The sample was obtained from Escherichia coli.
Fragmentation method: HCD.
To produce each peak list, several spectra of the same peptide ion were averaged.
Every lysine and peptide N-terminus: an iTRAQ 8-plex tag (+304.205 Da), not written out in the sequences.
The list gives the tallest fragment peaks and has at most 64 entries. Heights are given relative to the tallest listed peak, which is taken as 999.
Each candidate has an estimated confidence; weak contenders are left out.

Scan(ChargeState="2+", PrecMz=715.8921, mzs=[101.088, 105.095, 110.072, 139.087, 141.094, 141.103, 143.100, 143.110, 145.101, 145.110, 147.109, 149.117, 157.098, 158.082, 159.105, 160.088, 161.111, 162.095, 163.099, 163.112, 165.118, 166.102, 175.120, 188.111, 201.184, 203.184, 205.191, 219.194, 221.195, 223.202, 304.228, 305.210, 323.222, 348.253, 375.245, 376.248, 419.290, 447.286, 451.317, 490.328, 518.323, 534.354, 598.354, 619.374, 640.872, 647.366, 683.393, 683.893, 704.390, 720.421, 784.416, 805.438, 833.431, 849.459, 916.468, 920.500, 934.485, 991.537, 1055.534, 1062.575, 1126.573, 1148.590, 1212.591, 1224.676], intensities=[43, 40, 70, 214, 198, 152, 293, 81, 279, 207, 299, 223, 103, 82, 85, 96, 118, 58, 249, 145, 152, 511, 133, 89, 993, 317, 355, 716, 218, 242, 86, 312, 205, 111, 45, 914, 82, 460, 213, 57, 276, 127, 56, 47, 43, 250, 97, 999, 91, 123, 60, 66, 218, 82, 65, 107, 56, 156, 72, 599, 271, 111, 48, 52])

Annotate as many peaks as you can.
- 305.210: intact tag
- 348.253: a1
- 376.248: b1
- 419.290: a2
- 447.286: b2
- 451.317: y1
- 490.328: a3
- 518.323: b3
- 534.354: y2-64
- 598.354: y2
- 619.374: a4
- 647.366: b4
- 683.893: p-64(2+)
- 704.390: b5
- 720.421: y4-64
- 784.416: y4
- 805.438: a6
- 833.431: b6
- 849.459: y5-64
- 916.468: b7-64
- 920.500: y6-64
- 991.537: y7-64
- 1055.534: y7

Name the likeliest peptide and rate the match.
AAAEGEM(+15.99)K
ID confidence: very strong
Other contenders: none in contention